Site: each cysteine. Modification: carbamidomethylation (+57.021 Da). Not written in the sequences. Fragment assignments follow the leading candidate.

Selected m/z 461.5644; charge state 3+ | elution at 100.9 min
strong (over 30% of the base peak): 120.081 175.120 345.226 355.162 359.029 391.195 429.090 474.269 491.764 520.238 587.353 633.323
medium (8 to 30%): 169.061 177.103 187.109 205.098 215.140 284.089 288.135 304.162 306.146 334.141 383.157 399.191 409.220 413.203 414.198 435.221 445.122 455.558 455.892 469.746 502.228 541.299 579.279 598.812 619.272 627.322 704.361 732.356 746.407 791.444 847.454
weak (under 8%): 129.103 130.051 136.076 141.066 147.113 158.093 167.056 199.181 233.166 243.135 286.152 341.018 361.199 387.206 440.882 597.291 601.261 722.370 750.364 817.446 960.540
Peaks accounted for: 158.09 [y1-NH3]; 169.06 [b2-H2O]; 175.12 [y1]; 286.15 [y2-H2O]; 304.16 [y2]; 391.20 [y3]; 455.56 [parent-H2O^3]; 455.89 [parent-NH3^3]; 502.23 [y4-H2O]; 520.24 [y4]; 598.81 [y10^2]; 619.27 [b6-H2O]; 627.32 [y11^2]; 633.32 [y5]; 722.37 [a7]; 732.36 [b7-H2O]; 746.41 [y6]; 750.36 [b7]; 847.45 [y7]; 960.54 [y8]
Potential peptides:
1) EGDVLTLLESER with a sodium ion in place of a proton (+21.982 Da) (unlocalised) (confidence 0.90)
Species: Homo sapiens

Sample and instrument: Source organism: Homo sapiens. Conditions of this sample: strain: A375 melanoma cell line; material: cells; extract: streptavidin enrichment of biotinylated proteins. Enzyme used for proteolysis: trypsin. Fragmentation: HCD; instrument: Q Exactive.